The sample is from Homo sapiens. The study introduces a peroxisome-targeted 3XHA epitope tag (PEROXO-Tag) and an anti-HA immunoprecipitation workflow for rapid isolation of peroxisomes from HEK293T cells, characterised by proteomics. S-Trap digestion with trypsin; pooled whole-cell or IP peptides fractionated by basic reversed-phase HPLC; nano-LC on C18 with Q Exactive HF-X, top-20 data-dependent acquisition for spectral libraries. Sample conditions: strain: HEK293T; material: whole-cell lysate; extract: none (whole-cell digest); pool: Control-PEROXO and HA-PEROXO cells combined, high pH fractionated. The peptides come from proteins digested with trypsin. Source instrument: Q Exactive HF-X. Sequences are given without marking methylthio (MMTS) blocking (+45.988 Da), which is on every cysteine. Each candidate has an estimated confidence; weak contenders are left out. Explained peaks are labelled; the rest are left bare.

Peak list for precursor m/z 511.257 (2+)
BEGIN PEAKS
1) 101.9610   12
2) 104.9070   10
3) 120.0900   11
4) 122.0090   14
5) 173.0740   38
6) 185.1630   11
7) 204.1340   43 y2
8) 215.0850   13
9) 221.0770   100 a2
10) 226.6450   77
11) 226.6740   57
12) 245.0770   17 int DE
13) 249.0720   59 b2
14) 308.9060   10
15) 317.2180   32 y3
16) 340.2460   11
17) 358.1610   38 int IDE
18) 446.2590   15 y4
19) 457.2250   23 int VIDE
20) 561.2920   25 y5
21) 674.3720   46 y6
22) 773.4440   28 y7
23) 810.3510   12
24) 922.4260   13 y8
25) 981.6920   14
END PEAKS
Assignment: VCVIDEIGK (prob. 0.99)
Modifications: only the fixed ones | Intensity explained: 60% | Bond coverage: 7 of 8 | Species: Homo sapiens | Neutral mass: 1020.499 Da